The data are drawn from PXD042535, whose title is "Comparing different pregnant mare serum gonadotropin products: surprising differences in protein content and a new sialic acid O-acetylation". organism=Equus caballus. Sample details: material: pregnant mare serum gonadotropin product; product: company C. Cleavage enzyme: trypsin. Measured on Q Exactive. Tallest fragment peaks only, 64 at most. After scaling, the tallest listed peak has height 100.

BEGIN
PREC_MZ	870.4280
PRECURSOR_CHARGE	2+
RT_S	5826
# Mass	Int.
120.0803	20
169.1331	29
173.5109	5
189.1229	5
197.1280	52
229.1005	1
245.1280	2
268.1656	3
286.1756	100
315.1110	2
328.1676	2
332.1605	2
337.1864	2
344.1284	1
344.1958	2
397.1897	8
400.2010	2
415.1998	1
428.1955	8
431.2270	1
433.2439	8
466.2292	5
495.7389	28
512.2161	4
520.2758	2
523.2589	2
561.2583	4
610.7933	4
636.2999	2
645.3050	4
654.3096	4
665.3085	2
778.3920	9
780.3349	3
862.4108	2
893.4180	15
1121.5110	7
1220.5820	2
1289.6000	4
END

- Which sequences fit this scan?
  #1 LPGC(+57.02)PPGVDPMVSFPVA	very strong, 99%

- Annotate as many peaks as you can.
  {"189.1229": "y2", "286.1756": "y3", "433.2439": "y4", "520.2758": "y5", "268.1656": "b3", "428.1955": "b4", "778.3920": "b8", "893.4180": "b9", "1121.5110": "b11", "1220.5820": "b12", "1289.6000": "b13-H2O", "400.2010": "a4", "169.1331": "int PV-CO", "197.1280": "int PV", "229.1005": "int PM", "245.1280": "int FP", "315.1110": "int PGC(+57.02)", "328.1676": "int PMV", "332.1605": "int SFP", "344.1284": "int DPM", "344.1958": "int FPV", "415.1998": "int PMVS", "431.2270": "int VSFP", "466.2292": "int PPGVD", "120.0803": "imm. F"}

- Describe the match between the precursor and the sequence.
  Since the calculated m/z is 870.4284, the error works out to -0.5 ppm.

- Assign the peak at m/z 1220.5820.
  m/z 1220.5820 is assigned as b12, that is, the first 12 residues (LPGCPPGVDPMV), charge 1+.

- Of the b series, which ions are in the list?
  b3, b4, b8, b9, b11 and b12.

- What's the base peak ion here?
  The m/z 286.1756 peak is y3, meaning the last 3 residues (PVA), charge 1+.